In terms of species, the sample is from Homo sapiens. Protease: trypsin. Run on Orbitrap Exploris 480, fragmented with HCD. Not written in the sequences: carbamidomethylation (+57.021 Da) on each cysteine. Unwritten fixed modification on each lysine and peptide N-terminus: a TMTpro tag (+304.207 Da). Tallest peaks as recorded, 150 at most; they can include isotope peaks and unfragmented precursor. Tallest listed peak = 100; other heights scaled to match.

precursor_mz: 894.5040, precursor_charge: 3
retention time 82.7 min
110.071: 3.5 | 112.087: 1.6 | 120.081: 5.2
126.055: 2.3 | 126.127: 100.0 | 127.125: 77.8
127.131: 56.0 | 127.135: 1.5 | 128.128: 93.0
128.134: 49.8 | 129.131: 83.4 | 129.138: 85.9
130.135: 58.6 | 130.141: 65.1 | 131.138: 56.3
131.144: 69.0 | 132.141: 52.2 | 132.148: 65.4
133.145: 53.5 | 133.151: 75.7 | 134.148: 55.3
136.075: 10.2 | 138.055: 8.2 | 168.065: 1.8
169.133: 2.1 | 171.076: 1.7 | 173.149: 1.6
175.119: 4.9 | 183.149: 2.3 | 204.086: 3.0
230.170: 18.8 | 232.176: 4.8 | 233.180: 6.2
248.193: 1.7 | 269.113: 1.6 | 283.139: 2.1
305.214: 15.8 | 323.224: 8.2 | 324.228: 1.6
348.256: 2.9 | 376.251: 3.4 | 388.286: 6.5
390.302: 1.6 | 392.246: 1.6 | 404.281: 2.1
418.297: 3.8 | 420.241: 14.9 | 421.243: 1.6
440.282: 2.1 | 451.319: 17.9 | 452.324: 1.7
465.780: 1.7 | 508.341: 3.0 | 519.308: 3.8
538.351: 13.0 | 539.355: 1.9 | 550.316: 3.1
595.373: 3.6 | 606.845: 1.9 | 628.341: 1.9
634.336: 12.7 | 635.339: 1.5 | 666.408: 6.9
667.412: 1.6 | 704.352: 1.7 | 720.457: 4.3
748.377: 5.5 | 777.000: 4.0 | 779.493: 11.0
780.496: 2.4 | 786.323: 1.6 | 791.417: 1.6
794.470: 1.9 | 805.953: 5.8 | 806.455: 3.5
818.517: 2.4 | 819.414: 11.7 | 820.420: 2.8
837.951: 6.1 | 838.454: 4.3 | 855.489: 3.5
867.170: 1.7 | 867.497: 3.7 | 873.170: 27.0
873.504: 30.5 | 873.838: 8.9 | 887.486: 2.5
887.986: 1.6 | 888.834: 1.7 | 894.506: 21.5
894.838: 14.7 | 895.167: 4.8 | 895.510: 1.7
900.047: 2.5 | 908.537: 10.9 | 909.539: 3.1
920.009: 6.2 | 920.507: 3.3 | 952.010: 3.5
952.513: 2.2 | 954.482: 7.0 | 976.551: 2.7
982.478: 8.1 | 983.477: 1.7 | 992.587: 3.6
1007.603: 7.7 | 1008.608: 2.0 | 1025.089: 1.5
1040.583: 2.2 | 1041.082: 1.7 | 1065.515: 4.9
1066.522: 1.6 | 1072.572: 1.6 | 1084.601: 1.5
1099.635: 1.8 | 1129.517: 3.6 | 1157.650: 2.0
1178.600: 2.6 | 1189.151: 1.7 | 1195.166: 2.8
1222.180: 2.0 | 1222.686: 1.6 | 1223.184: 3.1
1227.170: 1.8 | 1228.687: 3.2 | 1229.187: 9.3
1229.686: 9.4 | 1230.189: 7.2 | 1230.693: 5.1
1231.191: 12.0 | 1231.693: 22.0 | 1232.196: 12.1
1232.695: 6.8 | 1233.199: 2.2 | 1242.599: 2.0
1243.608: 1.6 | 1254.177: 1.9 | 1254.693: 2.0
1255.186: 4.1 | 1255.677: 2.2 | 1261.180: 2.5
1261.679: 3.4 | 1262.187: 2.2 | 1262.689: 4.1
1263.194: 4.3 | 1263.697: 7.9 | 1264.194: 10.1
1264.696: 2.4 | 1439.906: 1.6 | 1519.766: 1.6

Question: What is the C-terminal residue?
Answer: Lysine, written K.

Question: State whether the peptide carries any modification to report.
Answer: Yes, as follows: oxidation on M7.

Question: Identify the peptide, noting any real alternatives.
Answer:
- DVDNAYM(ox)IKVELQSK [0.99]

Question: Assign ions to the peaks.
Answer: 451.319 [y1] | 538.351 [y2] | 666.408 [y3] | 779.493 [y4] | 908.537 [y5] | 1007.603 [y6] | 1439.906 [y7] | 720.457 [y7(2+)] | 777.000 [y8(2+)] | 420.241 [b1] | 519.308 [b2] | 634.336 [b3] | 748.377 [b4] | 819.414 [b5] | 982.478 [b6] | 1129.517 [b7] | 1242.599 [b8] | 837.951 [b9(2+)] | 887.486 [b10(2+)] | 952.010 [b11(2+)] | 1072.572 [b13(2+)] | 1065.515 [b7-CH4SO] | 1178.600 [b8-CH4SO] | 392.246 [a1] | 791.417 [a5] | 954.482 [a6] | 873.170 [prec-CH4SO(3+)] | 888.834 [prec-NH3(3+)] | 894.506 [prec(3+)] | 136.075 [imm(Y)] | 305.214 [cleaved tag] | 126.127 [reporter] | 127.125 [reporter] | 127.131 [reporter] | 127.135 [reporter] | 128.128 [reporter] | 128.134 [reporter] | 129.131 [reporter] | 129.138 [reporter] | 130.135 [reporter] | 130.141 [reporter] | 131.138 [reporter] | 131.144 [reporter] | 132.141 [reporter] | 132.148 [reporter] | 133.145 [reporter] | 133.151 [reporter] | 134.148 [reporter] | 421.243 [b1 M+1] | 452.324 [y1 M+1] | 539.355 [y2 M+1] | 635.339 [b3 M+1] | 667.412 [y3 M+1] | 780.496 [y4 M+1] | 820.420 [b5 M+1] | 838.454 [b9(2+) M+1] | 873.504 [prec-CH4SO(3+) M+1] | 873.838 [prec-CH4SO(3+) M+2] | 887.986 [b10(2+) M+1] | 894.838 [prec(3+) M+1] | 895.167 [prec(3+) M+2] | 909.539 [y5 M+1] | 952.513 [b11(2+) M+1] | 983.477 [b6 M+1] | 1008.608 [y6 M+1] | 1066.522 [b7-CH4SO M+1] | 1243.608 [b8 M+1]

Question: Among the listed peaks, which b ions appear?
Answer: b1, b2, b3, b4, b5, b6, b7, b8, b9, b10, b11 and b13.

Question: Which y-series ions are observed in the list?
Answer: y1, y2, y3, y4, y5, y6, y7 and y8.

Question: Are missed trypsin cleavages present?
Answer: 1 altogether: after K9.

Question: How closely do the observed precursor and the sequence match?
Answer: m/z (calc) = 894.5049; error = -1.0 ppm.